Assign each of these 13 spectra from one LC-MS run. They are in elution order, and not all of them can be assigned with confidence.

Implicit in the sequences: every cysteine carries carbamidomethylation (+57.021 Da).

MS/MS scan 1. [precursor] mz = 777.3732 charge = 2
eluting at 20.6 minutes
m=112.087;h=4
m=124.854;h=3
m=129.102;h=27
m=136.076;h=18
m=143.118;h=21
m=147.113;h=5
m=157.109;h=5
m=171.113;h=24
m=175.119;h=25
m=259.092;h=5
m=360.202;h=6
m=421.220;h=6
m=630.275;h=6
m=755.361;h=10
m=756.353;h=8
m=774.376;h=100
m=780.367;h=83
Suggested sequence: RYTPFDPTSEGQR
Match probability: 0.90
Modifications: none | Matched intensity: 69% | Cleavages seen: 4 of 12 | Protein match: LOC72520 protein (LOC72520, Q811J2) | Protein positions: 426-438
Peak labels: 112.09 [R-NH3 immonium], 136.08 [Y immonium], 157.11 [y1-H2O], 175.12 [y1], 360.20 [y3], 421.22 [b3], 774.38 [y7], 780.37 [b6]

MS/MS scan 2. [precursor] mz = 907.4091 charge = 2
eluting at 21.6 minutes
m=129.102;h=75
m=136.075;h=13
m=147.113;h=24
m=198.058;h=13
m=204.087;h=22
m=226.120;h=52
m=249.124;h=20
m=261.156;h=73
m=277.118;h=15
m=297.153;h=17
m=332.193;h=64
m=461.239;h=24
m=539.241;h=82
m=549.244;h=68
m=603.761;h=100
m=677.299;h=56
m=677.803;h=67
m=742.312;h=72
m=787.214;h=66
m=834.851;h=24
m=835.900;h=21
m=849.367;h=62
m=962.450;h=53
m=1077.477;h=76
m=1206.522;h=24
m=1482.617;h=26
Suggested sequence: YGGRDYHLDEFEANK
Match probability: 0.99
Modifications: none | Matched intensity: 76% | Cleavages seen: 9 of 14 | Protein match: Myoferlin (Myof, Q69ZN7) | Protein positions: 1687-1701
Peak labels: 129.10 [y1-H2O], 136.08 [Y immonium], 147.11 [y1], 249.12 [int(EF-CO)], 261.16 [y2], 277.12 [int(EF)], 332.19 [y3], 461.24 [y4], 539.24 [b9²⁺], 549.24 [b5], 603.76 [b10²⁺], 677.30 [b11²⁺], 677.80 [b11²⁺ 13C], 849.37 [b7], 962.45 [b8], 1077.48 [b9], 1206.52 [b10], 1482.62 [b12]

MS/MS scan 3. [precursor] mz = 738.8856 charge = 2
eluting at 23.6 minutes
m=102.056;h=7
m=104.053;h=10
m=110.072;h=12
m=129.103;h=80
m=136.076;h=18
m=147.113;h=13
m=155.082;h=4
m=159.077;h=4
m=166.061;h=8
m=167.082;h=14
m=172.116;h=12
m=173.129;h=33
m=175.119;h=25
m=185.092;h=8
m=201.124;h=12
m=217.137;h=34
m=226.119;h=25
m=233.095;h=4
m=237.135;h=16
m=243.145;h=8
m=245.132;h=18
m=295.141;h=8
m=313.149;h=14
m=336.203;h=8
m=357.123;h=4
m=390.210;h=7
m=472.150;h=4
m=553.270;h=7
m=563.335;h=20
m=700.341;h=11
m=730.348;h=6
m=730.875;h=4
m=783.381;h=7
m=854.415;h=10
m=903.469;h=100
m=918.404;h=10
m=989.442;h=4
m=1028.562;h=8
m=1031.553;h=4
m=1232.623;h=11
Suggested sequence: MLSNKPQDFQIR
Match probability: 0.90
Modifications: none | Matched intensity: 36% | Cleavages seen: 5 of 11 | Protein match: Myoferlin (Myof, Q69ZN7) | Protein positions: 191-202
Peak labels: 104.05 [M immonium], 175.12 [y1], 217.14 [a2], 245.13 [b2], 563.34 [y4], 903.47 [y7], 1031.55 [y8], 1232.62 [y10]

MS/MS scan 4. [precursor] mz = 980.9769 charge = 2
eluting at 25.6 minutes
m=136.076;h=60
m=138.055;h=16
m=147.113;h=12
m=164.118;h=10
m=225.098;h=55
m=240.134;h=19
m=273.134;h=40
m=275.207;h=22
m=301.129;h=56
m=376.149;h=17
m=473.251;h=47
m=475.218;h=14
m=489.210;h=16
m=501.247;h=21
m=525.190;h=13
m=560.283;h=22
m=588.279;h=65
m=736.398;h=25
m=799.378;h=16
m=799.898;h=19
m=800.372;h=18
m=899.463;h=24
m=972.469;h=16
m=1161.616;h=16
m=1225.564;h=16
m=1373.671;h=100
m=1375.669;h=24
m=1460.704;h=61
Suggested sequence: VTYHSPDYVYGQFEKK
Match probability: 0.99
Modifications: none | Matched intensity: 88% | Cleavages seen: 8 of 15
Peak labels: 136.08 [Y immonium], 147.11 [y1], 225.10 [int(HS)], 273.13 [int(YH-CO)], 275.21 [y2], 301.13 [int(YH)], 376.15 [int(PDY)], 473.25 [a4], 475.22 [int(PDYV)], 489.21 [int(TYHS)], 501.25 [b4], 560.28 [a5], 588.28 [b5], 736.40 [y6], 799.38 [y13²⁺], 800.37 [b7], 899.46 [y7], 972.47 [precursor-NH3²⁺], 1161.62 [y9], 1225.56 [b10], 1373.67 [y11], 1460.70 [y12]

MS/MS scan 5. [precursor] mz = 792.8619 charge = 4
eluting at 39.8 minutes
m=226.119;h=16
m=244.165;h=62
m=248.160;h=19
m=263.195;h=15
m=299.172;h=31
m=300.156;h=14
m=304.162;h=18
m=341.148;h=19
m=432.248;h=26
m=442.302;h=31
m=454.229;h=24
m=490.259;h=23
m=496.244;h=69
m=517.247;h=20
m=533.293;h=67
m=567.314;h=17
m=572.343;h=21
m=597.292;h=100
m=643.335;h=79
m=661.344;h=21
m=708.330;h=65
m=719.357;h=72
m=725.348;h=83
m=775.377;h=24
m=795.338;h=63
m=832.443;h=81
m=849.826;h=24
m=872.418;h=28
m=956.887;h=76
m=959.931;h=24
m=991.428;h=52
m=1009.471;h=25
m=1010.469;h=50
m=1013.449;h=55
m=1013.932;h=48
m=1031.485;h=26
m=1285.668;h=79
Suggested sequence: TIKVECYDYDNDGSHDLIGTFQTTM[Oxidation]TK
Match probability: 0.90
Modifications: oxidation on M25 | Matched intensity: 39% | Cleavages seen: 8 of 26 | Protein match: Copine-3 (Cpne3, Q8BT60) | Protein positions: 209-235
Peak labels: 248.16 [y2], 432.25 [y4-CH4SO], 442.30 [b4], 496.24 [y4], 517.25 [int(KVEC)], 533.29 [y5-CH4SO], 597.29 [y5], 708.33 [y6-NH3], 725.35 [y6], 872.42 [y7], 956.89 [b16²⁺], 1009.47 [b8]

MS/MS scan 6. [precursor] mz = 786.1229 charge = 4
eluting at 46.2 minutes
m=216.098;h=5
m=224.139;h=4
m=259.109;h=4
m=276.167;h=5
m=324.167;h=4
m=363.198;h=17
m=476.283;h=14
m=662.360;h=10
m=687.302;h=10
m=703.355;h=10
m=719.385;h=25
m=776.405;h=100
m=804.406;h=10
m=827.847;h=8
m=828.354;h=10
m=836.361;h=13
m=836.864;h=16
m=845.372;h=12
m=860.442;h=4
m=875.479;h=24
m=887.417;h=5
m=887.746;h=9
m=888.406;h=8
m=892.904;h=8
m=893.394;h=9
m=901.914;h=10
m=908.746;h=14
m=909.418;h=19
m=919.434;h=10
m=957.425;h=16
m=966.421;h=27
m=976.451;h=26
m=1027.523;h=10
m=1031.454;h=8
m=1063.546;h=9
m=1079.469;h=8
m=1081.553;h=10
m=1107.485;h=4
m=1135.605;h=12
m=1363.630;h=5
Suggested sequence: QLKESGYCTGHEPDSLEFSTVGGWISTR
Match probability: 0.90
Modifications: only the fixed ones | Matched intensity: 64% | Cleavages seen: 11 of 27 | Protein match: Alkyldihydroxyacetonephosphate synthase, peroxisomal (Agps, Q8C0I1) | Protein positions: 277-304
Peak labels: 224.14 [b2-H2O], 276.17 [y2], 363.20 [y3], 476.28 [y4], 662.36 [y5], 687.30 [b12-NH3²⁺], 719.39 [y6], 776.41 [y7], 836.36 [b15-H2O²⁺], 836.86 [b15-NH3²⁺], 845.37 [b15²⁺], 875.48 [y8], 892.90 [b16-H2O²⁺], 893.39 [b16-NH3²⁺], 901.91 [b16²⁺], 957.43 [b17-H2O²⁺], 966.42 [b8], 1031.45 [b18-NH3²⁺], 1063.55 [y10], 1107.49 [b10-NH3]

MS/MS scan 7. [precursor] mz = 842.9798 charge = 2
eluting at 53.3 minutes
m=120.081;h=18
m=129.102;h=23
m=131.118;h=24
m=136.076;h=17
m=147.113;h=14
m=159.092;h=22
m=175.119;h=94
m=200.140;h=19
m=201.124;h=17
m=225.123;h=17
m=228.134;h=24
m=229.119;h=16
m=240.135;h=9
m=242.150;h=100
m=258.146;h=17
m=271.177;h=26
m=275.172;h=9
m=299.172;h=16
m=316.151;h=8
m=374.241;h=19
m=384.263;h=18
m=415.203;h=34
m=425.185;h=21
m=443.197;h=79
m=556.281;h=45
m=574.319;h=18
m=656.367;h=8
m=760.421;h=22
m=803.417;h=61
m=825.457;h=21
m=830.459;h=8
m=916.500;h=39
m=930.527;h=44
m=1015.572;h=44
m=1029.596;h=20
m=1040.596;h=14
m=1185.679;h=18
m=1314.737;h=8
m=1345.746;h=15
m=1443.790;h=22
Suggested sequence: LQVDSLVGLSVAEVQK
Match probability: 0.99
Modifications: none | Matched intensity: 30% | Cleavages seen: 8 of 15 | Protein match: Mesothelin (Msln, Q61468) | Protein positions: 528-543
Peak labels: 129.10 [y1-H2O], 147.11 [y1], 225.12 [b2-NH3], 242.15 [b2], 258.15 [y2-NH3], 275.17 [y2], 316.15 [int(DSL)], 374.24 [y3], 574.32 [y5], 656.37 [b6], 760.42 [y7], 930.53 [y9], 1029.60 [y10]

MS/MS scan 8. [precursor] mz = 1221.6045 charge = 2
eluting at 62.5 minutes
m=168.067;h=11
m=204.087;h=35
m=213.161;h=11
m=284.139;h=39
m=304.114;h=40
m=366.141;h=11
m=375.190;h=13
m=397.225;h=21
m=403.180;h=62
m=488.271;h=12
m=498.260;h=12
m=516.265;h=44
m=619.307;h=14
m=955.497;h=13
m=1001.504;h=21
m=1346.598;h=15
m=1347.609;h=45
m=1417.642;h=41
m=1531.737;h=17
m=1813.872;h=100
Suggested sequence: SSEVLLPWLAGCQGPLDQSQEK
Match probability: 0.90
Modifications: only the fixed ones | Matched intensity: 77% | Cleavages seen: 8 of 21 | Protein match: Mesothelin (Msln, Q61468) | Protein positions: 202-223
Peak labels: 213.16 [int(VL)], 284.14 [int(PW)], 304.11 [b3], 375.19 [a4], 397.23 [int(LPW)], 403.18 [b4], 488.27 [a5], 498.26 [b5-H2O], 516.27 [b5], 619.31 [y5], 1001.50 [y9], 1346.60 [y12], 1417.64 [y13], 1813.87 [y16]

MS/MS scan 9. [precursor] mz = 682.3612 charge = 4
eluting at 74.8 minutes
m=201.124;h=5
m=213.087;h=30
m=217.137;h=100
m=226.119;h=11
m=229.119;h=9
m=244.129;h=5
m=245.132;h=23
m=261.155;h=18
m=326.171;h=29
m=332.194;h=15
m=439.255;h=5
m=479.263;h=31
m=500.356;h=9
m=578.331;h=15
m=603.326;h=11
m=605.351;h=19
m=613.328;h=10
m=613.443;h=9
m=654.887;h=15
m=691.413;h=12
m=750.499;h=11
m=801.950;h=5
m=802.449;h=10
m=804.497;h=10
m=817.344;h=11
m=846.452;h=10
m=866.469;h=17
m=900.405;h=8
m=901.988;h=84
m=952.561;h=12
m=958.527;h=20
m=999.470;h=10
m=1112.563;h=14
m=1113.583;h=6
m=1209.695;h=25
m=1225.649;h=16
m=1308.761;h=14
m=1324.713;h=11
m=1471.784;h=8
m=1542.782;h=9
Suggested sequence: MDVDENLYPDLLVGSLSDHIVLLR
Match probability: 0.90
Modifications: none | Matched intensity: 18% | Cleavages seen: 7 of 23 | Protein match: Integrin alpha-3 (Itga3, Q62470) | Protein positions: 439-462
Peak labels: 500.36 [y4], 605.35 [y11²⁺], 613.44 [y5], 654.89 [y12²⁺], 750.50 [y6], 817.34 [b7], 952.56 [y8], 1209.70 [y11], 1308.76 [y12]

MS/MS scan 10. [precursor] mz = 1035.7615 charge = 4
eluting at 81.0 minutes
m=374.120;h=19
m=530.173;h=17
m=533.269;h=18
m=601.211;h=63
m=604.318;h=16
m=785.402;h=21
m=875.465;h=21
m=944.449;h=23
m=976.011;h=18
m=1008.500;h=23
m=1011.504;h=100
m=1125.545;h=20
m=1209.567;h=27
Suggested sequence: GMQYSHSIITNLLYHVTGWTDWNLALNPEGGPNWVR
Match probability: 0.60
Peak labels: 785.40 [y7], 944.45 [b24³⁺], 1008.50 [b18²⁺], 1011.50 [y9], 1125.55 [y10], 1209.57 [b21²⁺]

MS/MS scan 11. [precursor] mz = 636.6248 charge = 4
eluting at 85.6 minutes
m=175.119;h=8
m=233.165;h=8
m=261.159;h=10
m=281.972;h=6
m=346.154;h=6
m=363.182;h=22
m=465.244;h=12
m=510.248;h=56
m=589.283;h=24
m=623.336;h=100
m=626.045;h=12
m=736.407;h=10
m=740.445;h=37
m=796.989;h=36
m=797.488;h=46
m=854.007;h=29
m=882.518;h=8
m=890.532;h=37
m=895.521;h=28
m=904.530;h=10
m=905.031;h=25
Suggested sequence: ANRPFLVLIREVALNTIIFMGR
Match probability: 0.90
Modifications: none | Matched intensity: 77% | Cleavages seen: 8 of 21 | Protein match: Antithrombin-III (Serpinc1, P32261) | Protein positions: 437-458
Peak labels: 175.12 [y1], 233.17 [int(FL-CO)], 261.16 [int(FL)], 346.15 [y3-NH3], 363.18 [y3], 510.25 [y4], 623.34 [y5], 736.41 [y6], 740.45 [b13²⁺], 796.99 [b14²⁺], 797.49 [b14²⁺ 13C], 854.01 [b15²⁺], 895.52 [b16-H2O²⁺], 904.53 [b16²⁺]

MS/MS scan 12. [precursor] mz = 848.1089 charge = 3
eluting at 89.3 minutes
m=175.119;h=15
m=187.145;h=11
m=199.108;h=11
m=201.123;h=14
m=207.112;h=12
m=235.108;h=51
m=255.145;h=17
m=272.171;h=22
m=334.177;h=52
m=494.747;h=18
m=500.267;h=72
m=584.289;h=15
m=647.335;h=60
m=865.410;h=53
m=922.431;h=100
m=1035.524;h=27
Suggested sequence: YAVAIGSLCALSTSLLGSMFPMPR
Match probability: 0.90
Modifications: only the fixed ones | Matched intensity: 90% | Cleavages seen: 9 of 23 | Protein match: High affinity cationic amino acid transporter 1 (Slc7a1, Q09143) | Protein positions: 330-353
Peak labels: 175.12 [y1], 201.12 [int(SL)], 207.11 [a2], 235.11 [b2], 255.15 [y2-NH3], 272.17 [y2], 334.18 [b3], 500.27 [y4], 647.34 [y5], 865.41 [y7], 922.43 [y8], 1035.52 [y9]

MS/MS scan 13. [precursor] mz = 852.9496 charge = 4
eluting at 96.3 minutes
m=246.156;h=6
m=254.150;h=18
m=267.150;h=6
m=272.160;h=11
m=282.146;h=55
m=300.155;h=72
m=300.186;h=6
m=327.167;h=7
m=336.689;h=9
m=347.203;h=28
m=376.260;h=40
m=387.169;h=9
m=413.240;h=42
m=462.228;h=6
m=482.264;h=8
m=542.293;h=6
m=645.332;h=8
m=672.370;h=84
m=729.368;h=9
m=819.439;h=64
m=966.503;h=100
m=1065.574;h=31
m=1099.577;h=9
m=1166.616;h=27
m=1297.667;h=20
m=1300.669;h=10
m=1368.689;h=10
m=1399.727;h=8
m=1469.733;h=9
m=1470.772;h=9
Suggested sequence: [Acetyl]-ASVLSYESLVHAVAGAVGSVTAMTVFFPLDTAR
Match probability: 0.90
Modifications: acetylation on the N-terminus | Matched intensity: 82% | Cleavages seen: 13 of 32 | Protein match: Peroxisomal membrane protein PMP34 (Slc25a17, O70579) | Protein positions: 2-34
Peak labels: 246.16 [y2], 272.16 [a3], 282.15 [b3-H2O], 300.16 [b3], 336.69 [y6²⁺], 347.20 [y3], 413.24 [b4], 462.23 [y4], 482.26 [b5-H2O], 645.33 [b6-H2O], 672.37 [y6], 819.44 [y7], 966.50 [y8], 1065.57 [y9], 1166.62 [y10], 1297.67 [y11], 1300.67 [y26-NH3²⁺], 1368.69 [y12], 1469.73 [y13]

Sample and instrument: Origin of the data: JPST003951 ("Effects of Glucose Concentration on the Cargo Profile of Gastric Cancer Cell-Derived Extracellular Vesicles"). Material from Mus musculus was analysed. Enzyme: trypsin. The measurements were made on Q Exactive.